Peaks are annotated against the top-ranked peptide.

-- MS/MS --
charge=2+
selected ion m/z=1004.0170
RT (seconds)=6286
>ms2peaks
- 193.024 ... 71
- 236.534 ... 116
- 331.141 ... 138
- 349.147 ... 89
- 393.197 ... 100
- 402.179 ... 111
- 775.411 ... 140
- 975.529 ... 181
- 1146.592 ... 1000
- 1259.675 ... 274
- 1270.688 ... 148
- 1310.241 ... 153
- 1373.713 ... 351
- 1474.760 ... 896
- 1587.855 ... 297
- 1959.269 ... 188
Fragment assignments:
775.411 → y(7)
975.529 → y(9) +TV
1146.592 → y(11) +GN
1259.675 → y(12) +L
1373.713 → y(13) +N
1474.760 → y(14) +T
1587.855 → y(15) +I
349.147 → b(3) +FNS
331.141 → b(3)-H2O
402.179 → b(4)-H2O
Top hit: FNSAITNLGNTVNNLTSAR
Confidence: 0.90
Formula: C84H139N27O30 | Calculated mass: 2006.0181 Da | Mass error: +0.7 ppm | Order taken from the database: F1-S3, G9-N10, T11-V12, N13-R19

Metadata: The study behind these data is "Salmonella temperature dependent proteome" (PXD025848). Sample species: Salmonella enterica subsp. enterica serovar Typhimurium str. 14028S. Late-log cells lysed in 9.3 M urea; DTT reduction, iodoacetamide alkylation, LysC/trypsin digestion; nano-LC on PepMap C18 (50 cm, 180 min gradient) with Q Exactive Plus, data-dependent MS/MS, label-free quantification. Sample conditions: strain: 14028s (NCTC 12023); genotype: wild type; material: whole cell lysate; treatment: growth temperature 20 °C; medium: LB medium. The proteins had been digested by trypsin.